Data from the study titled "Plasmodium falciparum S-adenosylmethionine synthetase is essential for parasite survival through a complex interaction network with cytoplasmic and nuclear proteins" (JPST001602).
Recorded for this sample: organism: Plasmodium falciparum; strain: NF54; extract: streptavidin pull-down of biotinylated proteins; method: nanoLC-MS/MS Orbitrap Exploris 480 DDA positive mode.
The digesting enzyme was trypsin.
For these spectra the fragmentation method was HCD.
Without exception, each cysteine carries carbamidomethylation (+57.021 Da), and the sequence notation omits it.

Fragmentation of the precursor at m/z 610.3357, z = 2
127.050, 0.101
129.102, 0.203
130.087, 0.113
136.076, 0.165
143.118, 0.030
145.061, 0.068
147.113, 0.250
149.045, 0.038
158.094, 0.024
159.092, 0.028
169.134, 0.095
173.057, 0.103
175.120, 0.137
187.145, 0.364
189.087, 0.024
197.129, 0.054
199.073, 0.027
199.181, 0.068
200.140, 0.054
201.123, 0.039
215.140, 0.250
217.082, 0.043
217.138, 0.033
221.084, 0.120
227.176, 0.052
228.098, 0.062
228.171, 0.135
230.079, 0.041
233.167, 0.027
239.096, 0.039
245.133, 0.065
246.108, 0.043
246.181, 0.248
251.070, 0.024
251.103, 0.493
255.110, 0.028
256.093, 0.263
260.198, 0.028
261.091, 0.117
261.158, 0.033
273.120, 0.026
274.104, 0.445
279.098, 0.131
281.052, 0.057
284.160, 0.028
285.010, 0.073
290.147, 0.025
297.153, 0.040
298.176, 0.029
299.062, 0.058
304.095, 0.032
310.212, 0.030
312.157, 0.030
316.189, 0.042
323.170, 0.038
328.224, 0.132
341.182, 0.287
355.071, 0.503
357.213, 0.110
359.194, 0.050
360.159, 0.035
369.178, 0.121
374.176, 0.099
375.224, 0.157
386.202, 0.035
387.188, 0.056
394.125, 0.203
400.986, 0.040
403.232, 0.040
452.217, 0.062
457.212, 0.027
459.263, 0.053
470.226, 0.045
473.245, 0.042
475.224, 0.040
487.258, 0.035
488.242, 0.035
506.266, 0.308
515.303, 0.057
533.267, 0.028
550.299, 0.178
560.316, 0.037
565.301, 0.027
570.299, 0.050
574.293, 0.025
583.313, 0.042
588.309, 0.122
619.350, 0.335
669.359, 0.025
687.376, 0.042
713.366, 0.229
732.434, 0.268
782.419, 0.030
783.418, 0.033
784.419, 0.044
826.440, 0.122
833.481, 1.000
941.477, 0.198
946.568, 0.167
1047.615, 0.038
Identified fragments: y1 +K = 147.113, y2 +V = 246.181, y3 +E = 375.224, y4 +M = 506.266, y5 +I = 619.350, y6 +L = 732.434, y7 +T = 833.481, y8 +I = 946.568, y9 +T = 1047.615, b2 +GD = 173.057, b3 +T = 274.104, b4 +I = 387.188, y1-H2O = 129.102, y1-NH3 = 130.087, y2-H2O = 228.171, y3-H2O = 357.213, y9-H2O^2+ = 515.303, b3-H2O = 256.093, b4-H2O = 369.178, b5-H2O = 470.226, b6-H2O = 583.313, a2 = 145.061, a3 = 246.108, a4 = 359.194, internal-TIT-H2O = 298.176, internal-ITL-H2O = 310.212, internal-TIT = 316.189, internal-ITL = 328.224, internal-MEV = 360.159, internal-IME = 374.176, internal-TLIM = 459.263, internal-IMEV = 473.245, internal-LIME = 487.258
Proposed sequence: GDTITLIMEVK, 0.99
Mods: none
Formula: C53H94N12O18S
Precursor error: +3.2 ppm
Cleavages seen: 9 of 10
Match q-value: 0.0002